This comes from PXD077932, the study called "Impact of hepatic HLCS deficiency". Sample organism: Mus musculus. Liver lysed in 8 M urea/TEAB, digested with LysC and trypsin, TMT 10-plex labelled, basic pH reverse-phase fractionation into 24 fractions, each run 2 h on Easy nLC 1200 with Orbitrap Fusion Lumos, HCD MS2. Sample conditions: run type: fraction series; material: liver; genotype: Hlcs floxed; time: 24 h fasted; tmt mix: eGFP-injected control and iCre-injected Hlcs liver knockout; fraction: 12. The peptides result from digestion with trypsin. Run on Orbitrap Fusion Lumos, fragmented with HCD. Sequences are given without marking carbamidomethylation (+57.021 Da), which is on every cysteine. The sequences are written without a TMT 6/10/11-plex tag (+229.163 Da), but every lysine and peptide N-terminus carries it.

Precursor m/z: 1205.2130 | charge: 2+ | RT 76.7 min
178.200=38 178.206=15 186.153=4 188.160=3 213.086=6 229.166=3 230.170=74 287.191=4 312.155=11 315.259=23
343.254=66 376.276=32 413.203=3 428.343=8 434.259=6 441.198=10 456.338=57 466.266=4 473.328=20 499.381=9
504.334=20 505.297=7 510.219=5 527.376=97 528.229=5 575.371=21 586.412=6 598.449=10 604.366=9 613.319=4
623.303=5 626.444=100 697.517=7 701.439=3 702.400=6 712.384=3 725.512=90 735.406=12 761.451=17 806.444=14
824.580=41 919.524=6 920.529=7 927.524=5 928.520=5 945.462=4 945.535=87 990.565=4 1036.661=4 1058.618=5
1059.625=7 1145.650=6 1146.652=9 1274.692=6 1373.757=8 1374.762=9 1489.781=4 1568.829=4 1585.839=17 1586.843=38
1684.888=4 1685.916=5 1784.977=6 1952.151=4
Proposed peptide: LIAVVVPDVESLPSWAQK - 99%
PTMs: only the fixed ones; Formula: C107[13C]8H187N23[15N]2O30; Theoretical neutral mass: 2408.4085 Da; Error: +1.2 ppm; Bonds covered: 15 of 17; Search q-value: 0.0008; From protein: Long-chain-fatty-acid--CoA ligase 1 (Acsl1, P41216); Species: Mus musculus; Specificity: one end was not made by the enzyme; Order not fixed by the main ion series: P7-D8, P13-S14
Marked peaks:
178.200=38 [n/a] 178.206=15 [n/a] 186.153=4 [n/a] 188.160=3 [n/a] 213.086=6 [int(PD)] 229.166=3 [n/a] 230.170=74 [intact tag] 287.191=4 [n/a] 312.155=11 [int(VPD)] 315.259=23 [a1]
343.254=66 [b1] 376.276=32 [y1] 413.203=3 [n/a] 428.343=8 [a2] 434.259=6 [n/a] 441.198=10 [int(PDVE)] 456.338=57 [b2] 466.266=4 [n/a] 473.328=20 [n/a] 499.381=9 [a3]
504.334=20 [y2] 505.297=7 [n/a] 510.219=5 [n/a] 527.376=97 [b3] 528.229=5 [int(PDVES)] 575.371=21 [y3] 586.412=6 [n/a] 598.449=10 [a4] 604.366=9 [n/a] 613.319=4 [n/a]
623.303=5 [n/a] 626.444=100 [b4] 697.517=7 [a5] 701.439=3 [n/a] 702.400=6 [n/a] 712.384=3 [n/a] 725.512=90 [b5] 735.406=12 [n/a] 761.451=17 [y4] 806.444=14 [n/a]
824.580=41 [b6] 919.524=6 [n/a] 920.529=7 [n/a] 927.524=5 [y6-H2O] 928.520=5 [y6-H2O isotope] 945.462=4 [n/a] 945.535=87 [y6] 990.565=4 [n/a] 1036.661=4 [b8] 1058.618=5 [y7]
1059.625=7 [n/a] 1145.650=6 [y8] 1146.652=9 [y8 isotope] 1274.692=6 [y9] 1373.757=8 [y10] 1374.762=9 [y10 isotope] 1489.781=4 [n/a] 1568.829=4 [y12-NH3] 1585.839=17 [y12] 1586.843=38 [n/a]
1684.888=4 [n/a] 1685.916=5 [n/a] 1784.977=6 [n/a] 1952.151=4 [n/a]